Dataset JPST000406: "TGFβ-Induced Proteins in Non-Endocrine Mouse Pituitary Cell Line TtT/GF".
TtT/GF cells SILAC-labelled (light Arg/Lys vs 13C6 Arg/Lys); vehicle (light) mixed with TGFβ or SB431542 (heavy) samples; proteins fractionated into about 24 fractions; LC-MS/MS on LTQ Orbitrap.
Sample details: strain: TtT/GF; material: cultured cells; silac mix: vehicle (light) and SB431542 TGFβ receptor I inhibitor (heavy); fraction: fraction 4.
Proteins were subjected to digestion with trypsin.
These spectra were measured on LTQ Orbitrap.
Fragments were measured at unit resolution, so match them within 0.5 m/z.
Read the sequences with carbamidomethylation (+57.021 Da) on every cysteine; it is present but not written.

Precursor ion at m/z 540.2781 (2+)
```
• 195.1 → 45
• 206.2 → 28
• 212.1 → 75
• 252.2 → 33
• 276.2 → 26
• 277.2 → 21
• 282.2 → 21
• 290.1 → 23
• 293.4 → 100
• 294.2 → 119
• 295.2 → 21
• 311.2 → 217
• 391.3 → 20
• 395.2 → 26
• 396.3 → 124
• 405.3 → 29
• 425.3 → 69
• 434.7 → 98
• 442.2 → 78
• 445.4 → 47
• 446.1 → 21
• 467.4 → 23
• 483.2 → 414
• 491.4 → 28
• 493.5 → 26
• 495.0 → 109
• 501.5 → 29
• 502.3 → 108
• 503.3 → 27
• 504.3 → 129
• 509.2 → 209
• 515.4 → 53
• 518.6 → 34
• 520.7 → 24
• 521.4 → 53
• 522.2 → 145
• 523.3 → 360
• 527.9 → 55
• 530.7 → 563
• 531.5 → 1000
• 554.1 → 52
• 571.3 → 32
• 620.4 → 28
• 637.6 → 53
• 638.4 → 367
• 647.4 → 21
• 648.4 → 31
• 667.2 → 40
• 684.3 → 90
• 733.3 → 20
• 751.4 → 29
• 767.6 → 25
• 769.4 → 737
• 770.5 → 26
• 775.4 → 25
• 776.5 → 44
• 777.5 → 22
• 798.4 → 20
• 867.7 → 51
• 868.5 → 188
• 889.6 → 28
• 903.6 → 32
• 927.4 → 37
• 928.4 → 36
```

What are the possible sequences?
NPVMELNEK[+6.0201]
ID confidence: very high

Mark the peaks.
195.1 is b2-NH3 | 212.1 is b2 | 282.2 is y2 | 294.2 is b3-NH3 | 311.2 is b3 | 396.3 is y3 | 434.7 is y7++ | 442.2 is b4 | 483.2 is y8++ | 491.4 is y4-H2O | 509.2 is y4 | 531.5 is precursor-H2O++ | 571.3 is b5 | 620.4 is y5-H2O | 638.4 is y5 | 684.3 is b6 | 751.4 is y6-H2O | 769.4 is y6 | 770.5 is y6 isotope | 798.4 is b7 | 868.5 is y7 | 927.4 is b8